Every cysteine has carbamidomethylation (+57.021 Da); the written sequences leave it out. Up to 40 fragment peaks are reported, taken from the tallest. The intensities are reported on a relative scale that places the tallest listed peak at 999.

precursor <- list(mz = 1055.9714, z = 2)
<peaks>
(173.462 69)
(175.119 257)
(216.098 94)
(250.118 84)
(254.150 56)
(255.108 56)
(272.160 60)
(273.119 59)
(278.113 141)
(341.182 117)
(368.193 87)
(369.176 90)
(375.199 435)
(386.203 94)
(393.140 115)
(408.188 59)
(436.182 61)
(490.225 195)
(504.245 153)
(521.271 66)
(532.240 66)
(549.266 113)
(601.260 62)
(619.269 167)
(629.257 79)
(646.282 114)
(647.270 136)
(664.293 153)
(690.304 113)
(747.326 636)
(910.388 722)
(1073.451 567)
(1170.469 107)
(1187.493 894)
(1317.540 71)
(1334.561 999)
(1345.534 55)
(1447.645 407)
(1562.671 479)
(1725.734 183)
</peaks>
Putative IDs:
- LGTNYDLFNYYGAEDAER	near certain, 99%
PTMs: none; Formula: C94H131N23O33; Error: +0.1 ppm; Share of listed intensity explained: 94%; Order not fixed by the main ion series: L1-T3, A16-E17
Assigned peaks:
175.12  y1
375.20  y3
490.23  y4
619.27  y5
690.30  y6
747.33  y7
910.39  y8
1073.45  y9
1187.49  y10
1334.56  y11
1447.65  y12
1562.67  y13
1725.73  y14
272.16  b3
386.20  b4
549.27  b5
664.29  b6
601.26  y5-H2O
1170.47  y10-NH3
1317.54  y11-NH3
254.15  b3-H2O
368.19  b4-H2O
369.18  b4-NH3
532.24  b5-NH3
646.28  b6-H2O
647.27  b6-NH3
521.27  a5
216.10  int(TN)
250.12  int(NY-CO)
255.11  int(GTN-H2O)
273.12  int(GTN)
278.11  int(NY)
393.14  int(NYD)
436.18  int(GTNY)

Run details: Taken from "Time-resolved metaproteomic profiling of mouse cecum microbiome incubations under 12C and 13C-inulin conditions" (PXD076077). For digestion, trypsin was used. MS2 spectra: HCD, acquired on Orbitrap Fusion.